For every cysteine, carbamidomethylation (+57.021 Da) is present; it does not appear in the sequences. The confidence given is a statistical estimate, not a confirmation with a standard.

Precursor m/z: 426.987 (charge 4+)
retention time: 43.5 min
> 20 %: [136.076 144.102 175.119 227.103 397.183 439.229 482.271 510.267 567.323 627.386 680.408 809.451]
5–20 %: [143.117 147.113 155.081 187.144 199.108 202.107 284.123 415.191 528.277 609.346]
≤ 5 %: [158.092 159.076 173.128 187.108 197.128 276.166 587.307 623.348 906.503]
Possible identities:
  EERIITGPEIKYTR [firm]
Mods: none; Elemental formula: C75H125N21O24; Theoretical neutral mass: 1703.9206 Da; Bond coverage: 10 of 13; Source protein: Periostin (POSTN, Q15063); Residues: 751-764; Order taken from the database: E1-R3, I5-T6
Fragment assignments: immonium Y = 136.076 | internal GP = 155.081 | y1-NH3+ = 158.092 | internal TG = 159.076 | y1+ = 175.119 | internal PE-CO = 199.108 | internal PE = 227.103 | y2+ = 276.166 | internal GPE = 284.123 | b3-H2O+ = 397.183 | b3+ = 415.191 | y3+ = 439.229 | y8++ = 482.271 | b4-H2O+ = 510.267 | b4+ = 528.277 | y4+ = 567.323 | b5-H2O+ = 623.348 | y5+ = 680.408 | y6+ = 809.451 | y7+ = 906.503

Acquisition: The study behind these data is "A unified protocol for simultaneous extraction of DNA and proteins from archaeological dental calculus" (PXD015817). In terms of species, the sample is from Homo sapiens. Sample details: material: archaeological dental calculus. The enzyme used for digestion was trypsin. Data were collected on Q Exactive.